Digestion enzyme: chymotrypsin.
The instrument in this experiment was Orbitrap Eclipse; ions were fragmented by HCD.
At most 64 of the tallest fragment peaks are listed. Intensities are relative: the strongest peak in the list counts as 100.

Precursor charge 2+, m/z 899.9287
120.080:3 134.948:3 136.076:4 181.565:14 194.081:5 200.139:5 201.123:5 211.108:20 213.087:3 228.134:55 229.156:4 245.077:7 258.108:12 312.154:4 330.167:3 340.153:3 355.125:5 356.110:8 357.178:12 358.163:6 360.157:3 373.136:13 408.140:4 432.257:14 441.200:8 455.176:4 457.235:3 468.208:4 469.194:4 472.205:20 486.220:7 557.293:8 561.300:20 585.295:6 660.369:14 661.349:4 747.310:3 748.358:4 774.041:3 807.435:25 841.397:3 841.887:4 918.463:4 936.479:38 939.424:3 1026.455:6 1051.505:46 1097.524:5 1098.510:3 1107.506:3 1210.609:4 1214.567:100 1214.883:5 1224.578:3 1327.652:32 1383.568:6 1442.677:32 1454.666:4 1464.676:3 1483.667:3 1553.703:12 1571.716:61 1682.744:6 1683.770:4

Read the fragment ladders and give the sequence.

With m/z 899.9287 and charge 2+, the precursor has a neutral mass of 1797.843 Da.

Here is the y series, read from the C-terminus and starting from water plus a proton (19.018):
y ion 432.257: +413.239 = a stretch of undetermined residues
y ion 561.300: +129.043 = E
y ion 660.369: +99.069 = V
y ion 807.435: +147.066 = F
y ion 936.479: +129.044 = E
y ion 1051.505: +115.026 = D
y ion 1214.567: +163.062 = Y
y ion 1327.652: +113.085 = L/I
y ion 1442.677: +115.025 = D
y ion 1571.716: +129.039 = E
Final y -> MH+: 227.13 = a mass that would fit A + R, or L/I + N, or Q + V

From the N-terminus, the b series, with one proton (1.007) as its origin:
b2 228.134: +227.127 = a mass that would fit A + R, or L/I + N, or Q + V
b3 357.178: +129.044 = E
b4 472.205: +115.027 = D
b5 585.295: +113.090 = L/I
b6 748.358: +163.063 = Y

These steps get as far as [227.127 Da]EDLYDEFVE[413.239 Da], leaving the gaps open. Each L may be isoleucine.

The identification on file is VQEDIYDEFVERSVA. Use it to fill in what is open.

227.127 Da is VQ, whose residues add up to 227.127.
413.239 Da is RSVA, whose residues add up to 413.239.
Peptide mass: 1797.842 Da (calculated).

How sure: 99%
Peak annotations: 1214.567 y10, 1571.716 y13, 228.134 b2, 1051.505 y9, 936.479 y8, 1442.677 y12, 1327.652 y11, 807.435 y7, 211.108 b2-NH3, 561.300 y5, 472.205 b4, 432.257 y4, 660.369 y6, 373.136 int(QED), 258.108 int(QE), 357.178 b3, 1553.703 y13-H2O, 557.293 a5, 245.077 int(ED), 486.220 int(QEDI), 358.163 int(EDI), 1682.744 y14-NH3, 585.295 b5, 200.139 a2, 355.125 int(QED-H2O), 748.358 b6, 841.887 y14-NH3^2+, 136.076 imm. Y, 918.463 y8-H2O, 455.176 b4-NH3, 408.140 int(YDE), 841.397 y14-H2O^2+, 120.080 imm. F, 340.153 b3-NH3